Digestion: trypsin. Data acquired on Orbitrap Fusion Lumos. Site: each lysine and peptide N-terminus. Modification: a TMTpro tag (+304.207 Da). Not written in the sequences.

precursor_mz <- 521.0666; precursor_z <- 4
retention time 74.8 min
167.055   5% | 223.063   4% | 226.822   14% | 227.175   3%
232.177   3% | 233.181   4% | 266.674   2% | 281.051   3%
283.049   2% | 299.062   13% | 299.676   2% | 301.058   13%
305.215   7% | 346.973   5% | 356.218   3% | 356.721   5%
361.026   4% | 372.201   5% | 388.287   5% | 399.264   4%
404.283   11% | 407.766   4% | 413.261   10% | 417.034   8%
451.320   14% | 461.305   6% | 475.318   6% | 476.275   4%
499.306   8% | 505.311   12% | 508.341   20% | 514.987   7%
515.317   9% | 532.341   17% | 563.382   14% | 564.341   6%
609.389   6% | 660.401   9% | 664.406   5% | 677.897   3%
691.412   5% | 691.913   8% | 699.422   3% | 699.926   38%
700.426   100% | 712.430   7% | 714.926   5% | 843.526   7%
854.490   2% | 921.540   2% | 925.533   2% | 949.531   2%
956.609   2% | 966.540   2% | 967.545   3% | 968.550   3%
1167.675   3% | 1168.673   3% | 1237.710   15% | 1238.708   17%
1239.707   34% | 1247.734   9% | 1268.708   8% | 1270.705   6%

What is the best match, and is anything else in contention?
#1 VQPTIILASASSTGK	very high

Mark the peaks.
tag ion at 305.22; b1+ at 404.28; y1+ at 451.32; y2+ at 508.34; b2-NH3+ at 515.32; b2+ at 532.34; y3+ at 609.39; b4-H2O+ at 712.43; b5+ at 843.53; y6+ at 854.49; b6+ at 956.61